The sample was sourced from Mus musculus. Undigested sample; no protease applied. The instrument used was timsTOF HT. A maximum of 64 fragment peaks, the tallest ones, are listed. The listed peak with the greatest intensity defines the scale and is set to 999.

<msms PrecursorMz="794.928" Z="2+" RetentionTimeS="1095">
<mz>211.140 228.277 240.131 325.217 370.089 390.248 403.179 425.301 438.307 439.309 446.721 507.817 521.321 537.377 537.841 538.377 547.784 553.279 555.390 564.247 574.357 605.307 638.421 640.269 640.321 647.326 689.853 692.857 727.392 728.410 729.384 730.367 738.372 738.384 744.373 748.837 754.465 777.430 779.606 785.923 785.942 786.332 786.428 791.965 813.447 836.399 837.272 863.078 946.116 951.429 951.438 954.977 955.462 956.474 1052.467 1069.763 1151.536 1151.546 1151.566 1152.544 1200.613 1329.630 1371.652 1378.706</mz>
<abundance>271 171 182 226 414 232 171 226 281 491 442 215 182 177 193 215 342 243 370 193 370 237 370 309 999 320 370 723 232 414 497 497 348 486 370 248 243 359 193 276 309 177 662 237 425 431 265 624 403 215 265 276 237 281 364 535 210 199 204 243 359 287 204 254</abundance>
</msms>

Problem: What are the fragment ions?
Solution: 640.321: y12^2+; 729.384: b14^2+; 738.384: y14^2+; 836.399: y8; 638.421: b6; 689.853: y13^2+; 1052.467: y10; 1200.613: b12; 1329.630: b13; 438.307: b4; 785.923: p-18^2+; 211.140: b2; 1378.706: y13; 1152.544: y11 isotope; 605.307: y5; 951.429: y9; 1151.546: y11; 537.377: b5; 403.179: internal VTDS

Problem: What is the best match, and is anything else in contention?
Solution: LPVKVTDSGSSEEKL
Confidence in the match: secure, 99%